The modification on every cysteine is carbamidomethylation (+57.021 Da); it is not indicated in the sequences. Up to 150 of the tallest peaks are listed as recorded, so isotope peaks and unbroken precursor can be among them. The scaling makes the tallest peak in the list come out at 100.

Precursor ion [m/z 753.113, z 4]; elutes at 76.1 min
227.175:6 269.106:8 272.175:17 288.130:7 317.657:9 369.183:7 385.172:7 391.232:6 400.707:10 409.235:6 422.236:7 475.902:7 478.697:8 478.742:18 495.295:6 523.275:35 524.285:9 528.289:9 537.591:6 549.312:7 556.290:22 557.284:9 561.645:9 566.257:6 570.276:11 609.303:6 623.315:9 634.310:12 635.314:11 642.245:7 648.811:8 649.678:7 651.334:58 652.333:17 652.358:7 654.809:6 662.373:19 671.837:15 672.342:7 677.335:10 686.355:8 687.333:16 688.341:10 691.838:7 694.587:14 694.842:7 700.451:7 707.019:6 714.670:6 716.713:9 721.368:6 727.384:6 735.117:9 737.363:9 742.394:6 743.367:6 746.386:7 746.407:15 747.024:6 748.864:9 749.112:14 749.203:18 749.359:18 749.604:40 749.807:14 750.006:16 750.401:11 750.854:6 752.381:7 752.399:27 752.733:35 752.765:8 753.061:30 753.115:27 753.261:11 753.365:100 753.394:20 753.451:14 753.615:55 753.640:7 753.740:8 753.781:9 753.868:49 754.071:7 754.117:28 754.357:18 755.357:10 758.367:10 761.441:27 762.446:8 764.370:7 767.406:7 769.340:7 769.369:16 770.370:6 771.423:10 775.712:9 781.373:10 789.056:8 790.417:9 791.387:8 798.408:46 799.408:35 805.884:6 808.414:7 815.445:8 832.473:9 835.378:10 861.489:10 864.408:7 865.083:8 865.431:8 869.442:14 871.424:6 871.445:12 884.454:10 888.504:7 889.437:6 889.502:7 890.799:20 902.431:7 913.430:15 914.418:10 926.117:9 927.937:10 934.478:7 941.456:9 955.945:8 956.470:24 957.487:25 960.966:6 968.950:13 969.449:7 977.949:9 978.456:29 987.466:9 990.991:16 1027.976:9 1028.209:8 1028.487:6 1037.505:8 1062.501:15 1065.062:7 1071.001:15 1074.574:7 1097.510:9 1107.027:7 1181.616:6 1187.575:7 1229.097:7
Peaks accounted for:
y2 +PR	272.175
y3 +H	409.235
y4 +N	523.275
y5 +Q	651.334
y6 +F	798.408
y7 +A	869.442
y8 +S	956.470
y8++	478.742
y11++ +WTV	671.837
y12++ +M	737.363
y13++ +H	805.884
y13+++	537.591
y22+++	864.408
y24++++ +AL	694.587
b5	556.290
b6 +M	687.333
b7 +A	758.367
b8 +I	871.445
b17++	977.949
b19++ +VS	1071.001
b24+++	913.430
y5-NH3	634.310
y5-NH3++	317.657
y6-NH3	781.373
y10-NH3++	570.276
b3-H2O	288.130
b13-NH3++	691.838
b17-H2O++	968.950
b19-NH3++	1062.501
b20-H2O++	1097.510
p-NH3++++	748.864
p++++	753.115
y5 iso1	652.333
y11++ iso1	672.342
b6 iso1	688.341
y24++++ iso1	694.842
p-NH3++++ iso1	749.112
p-NH3++++ iso2	749.359
p-NH3++++ iso3	749.604
y6 iso1	799.408
b17-H2O++ iso1	969.449
Peptide call: AYALHMAIEEGVNHMWTVSAFQNHPR
Match probability: 99%
Alternative assignments: none in contention
Theoretical neutral mass: 3008.4174 Da
Bonds covered: 17 of 25
Neutral mass: 3008.423 Da
Stretches of unproven order: A1-Y2, A3-L4, E9-N13, W16-T17, P25-R26

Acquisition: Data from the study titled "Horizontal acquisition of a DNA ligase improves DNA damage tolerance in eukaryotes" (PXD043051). Organism of origin: Adineta vaga. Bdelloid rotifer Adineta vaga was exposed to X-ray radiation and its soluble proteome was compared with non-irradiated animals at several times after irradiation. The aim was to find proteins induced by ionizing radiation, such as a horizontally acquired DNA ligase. Digestion enzyme: trypsin. The measurements were made on timsTOF Pro.